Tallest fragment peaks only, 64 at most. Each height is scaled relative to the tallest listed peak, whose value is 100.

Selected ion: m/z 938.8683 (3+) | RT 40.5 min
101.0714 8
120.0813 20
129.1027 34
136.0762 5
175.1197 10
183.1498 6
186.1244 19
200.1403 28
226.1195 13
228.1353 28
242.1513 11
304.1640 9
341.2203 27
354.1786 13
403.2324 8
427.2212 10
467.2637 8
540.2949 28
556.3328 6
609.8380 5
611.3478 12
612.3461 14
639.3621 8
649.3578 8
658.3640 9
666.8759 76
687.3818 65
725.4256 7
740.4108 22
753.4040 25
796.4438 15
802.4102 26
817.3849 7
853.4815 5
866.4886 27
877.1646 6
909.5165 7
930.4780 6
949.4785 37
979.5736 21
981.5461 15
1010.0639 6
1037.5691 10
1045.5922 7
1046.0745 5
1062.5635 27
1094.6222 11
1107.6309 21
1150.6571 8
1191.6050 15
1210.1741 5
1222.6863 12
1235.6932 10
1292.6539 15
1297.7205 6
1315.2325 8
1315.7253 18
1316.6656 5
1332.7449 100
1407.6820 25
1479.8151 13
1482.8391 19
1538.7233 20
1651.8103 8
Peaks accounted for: 175.1197 is y1 +R, 304.1640 is y2 +E, 403.2324 is y3 +V, 540.2949 is y4 +H, 639.3621 is y5 +V, 753.4040 is y6 +N, 866.4886 is y7 +I, 979.5736 is y8 +L, 1107.6309 is y9 +Q, 1235.6932 is y10 +Q, 1332.7449 is y11 +P, 666.8759 is y11^2+, 1479.8151 is y12 +F, 740.4108 is y12^2+, 1010.0639 is y17^2+, 1045.5922 is y18^2+ +A, 1210.1741 is y21^2+ +SEL, 1315.2325 is y23^2+ +PL, 186.1244 is b2 +GK, 242.1513 is b5^2+ +PLS, 725.4256 is b7 +EL, 853.4815 is b9 +AG, 981.5461 is b10 +Q, 1094.6222 is b11 +L, 1222.6863 is b12 +Q, 1482.8391 is b14 +LF, 609.8380 is y10-NH3^2+, 1315.7253 is y11-NH3, 658.3640 is y11-NH3^2+, 200.1403 is int. IN-CO, 226.1195 is int. PQ, 228.1353 is int. IN, 341.2203 is int. LIN, 354.1786 is int. PQQ, 427.2212 is int. PLSE, 467.2637 is int. PQQL, 101.0714 is Q immonium, 120.0813 is F immonium
Suggested sequence: GKPLSELAGQLQLFPQQLINVHVER
Chance of being right: 99%
Modified residues: none
Chemical formula: C127H208N36O36
Calculated mass: 2813.5552 Da
Share of listed intensity explained: 63%
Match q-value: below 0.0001
Protein match: Phosphoglucosamine mutase (glmM, Q72CK1)
Species: Nitratidesulfovibrio vulgaris
Residues whose order the peaks leave open: G1-K2, P3-L4, E6-L7

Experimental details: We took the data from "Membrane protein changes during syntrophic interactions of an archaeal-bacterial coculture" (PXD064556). Species in the dataset: Nitratidesulfovibrio vulgaris str. Hildenborough and Methanococcus maripaludis S2. Conditions of this sample: material: whole cells; medium: CCMA medium, anaerobic, 37 °C; time: stationary phase. Proteins were digested with trypsin. Acquired on Orbitrap Exploris 480 with HCD.